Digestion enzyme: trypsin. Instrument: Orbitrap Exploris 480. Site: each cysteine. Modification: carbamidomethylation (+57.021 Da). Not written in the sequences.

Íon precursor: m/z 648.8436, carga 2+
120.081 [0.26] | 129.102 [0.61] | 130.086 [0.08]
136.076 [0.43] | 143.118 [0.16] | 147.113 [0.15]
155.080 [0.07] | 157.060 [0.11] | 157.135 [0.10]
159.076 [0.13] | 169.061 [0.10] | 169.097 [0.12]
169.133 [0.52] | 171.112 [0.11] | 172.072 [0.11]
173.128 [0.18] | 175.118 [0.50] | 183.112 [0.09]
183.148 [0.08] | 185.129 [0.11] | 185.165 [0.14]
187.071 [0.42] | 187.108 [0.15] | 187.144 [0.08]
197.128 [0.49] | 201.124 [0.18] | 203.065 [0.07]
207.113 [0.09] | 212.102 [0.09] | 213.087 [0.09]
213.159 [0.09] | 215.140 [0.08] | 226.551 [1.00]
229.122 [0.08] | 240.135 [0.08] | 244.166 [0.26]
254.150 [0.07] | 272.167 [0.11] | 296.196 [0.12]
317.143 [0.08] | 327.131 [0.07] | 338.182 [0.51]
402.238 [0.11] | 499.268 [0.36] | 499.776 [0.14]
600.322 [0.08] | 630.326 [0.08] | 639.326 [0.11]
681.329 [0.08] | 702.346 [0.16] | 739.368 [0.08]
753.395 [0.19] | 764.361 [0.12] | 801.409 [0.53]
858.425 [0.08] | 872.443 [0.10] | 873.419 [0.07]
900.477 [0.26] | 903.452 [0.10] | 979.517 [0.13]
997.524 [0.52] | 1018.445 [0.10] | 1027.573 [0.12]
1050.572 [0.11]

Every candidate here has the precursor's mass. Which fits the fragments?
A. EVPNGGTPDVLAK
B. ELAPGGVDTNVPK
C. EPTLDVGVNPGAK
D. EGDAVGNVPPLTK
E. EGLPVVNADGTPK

E = EGLPVVNADGTPK. Matching b and y ions: 2 for A, 3 for B, 1 for C, 2 for D and 9 for E.

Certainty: 99%
Fragment annotation: 129.102 = y1-18, 130.086 = y1-17, 147.113 = y1, 159.076 = a2, 169.061 = b2-18, 187.071 = b2, 244.166 = y2, 296.196 = internal PVV, 402.238 = y4, 499.268 = y10(2+), 702.346 = y7, 801.409 = y8, 900.477 = y9, 979.517 = y10-18, 997.524 = y10